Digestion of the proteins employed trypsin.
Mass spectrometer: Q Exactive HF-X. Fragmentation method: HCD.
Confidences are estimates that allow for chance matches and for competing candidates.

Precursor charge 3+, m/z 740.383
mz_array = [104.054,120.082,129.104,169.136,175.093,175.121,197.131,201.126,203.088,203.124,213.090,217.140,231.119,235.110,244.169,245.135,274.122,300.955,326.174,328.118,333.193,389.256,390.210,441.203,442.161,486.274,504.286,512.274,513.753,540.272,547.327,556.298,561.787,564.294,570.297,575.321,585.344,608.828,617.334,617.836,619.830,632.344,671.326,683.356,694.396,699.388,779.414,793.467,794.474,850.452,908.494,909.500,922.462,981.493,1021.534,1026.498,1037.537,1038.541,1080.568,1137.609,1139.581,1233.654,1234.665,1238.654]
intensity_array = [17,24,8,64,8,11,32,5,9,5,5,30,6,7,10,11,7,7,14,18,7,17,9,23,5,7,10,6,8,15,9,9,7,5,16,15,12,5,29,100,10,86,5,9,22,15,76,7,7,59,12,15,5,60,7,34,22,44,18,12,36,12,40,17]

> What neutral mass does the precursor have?
2218.127 Da = 3 × (m/z − 1.00728).

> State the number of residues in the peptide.
Its length is 21 residues.

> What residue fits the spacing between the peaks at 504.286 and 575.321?
Subtraction gives 71.035, which matches the residue mass of alanine (A) (71.037).

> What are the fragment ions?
{"y1": 175.121, "y3": 389.256, "y4": 504.286, "y5": 575.321, "y6": 632.344, "y7": 779.414, "y7^2": 390.210, "y8": 850.452, "y9": 981.493, "y10": 1080.568, "b5": 486.274, "b6": 585.344, "b7": 699.388, "b10": 1026.498, "b10^2": 513.753, "b11": 1139.581, "b11^2": 570.297, "b12": 1238.654, "b12^2": 619.830, "b11-NH3^2": 561.787, "int MA-CO": 175.093, "int MA": 203.088, "int VM-CO": 203.124, "int PD": 213.090, "int VM": 231.119, "int PDD": 328.118, "int PDDI": 441.203, "int NPDD": 442.161, "int PDDIV": 540.272, "imm(M)": 104.054, "imm(F)": 120.082}

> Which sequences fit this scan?
SKGNVVNPDDIVMAFGADTLR, probability 0.99

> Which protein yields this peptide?
Leucine--tRNA ligase (leuS, A0ABP2AZG6, Leuconostoc gasicomitatum), residues 579 to 599.

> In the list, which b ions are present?
b5, b6, b7, b10, b11 and b12.

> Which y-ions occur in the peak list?
y1, y3, y4, y5, y6, y7, y8, y9 and y10.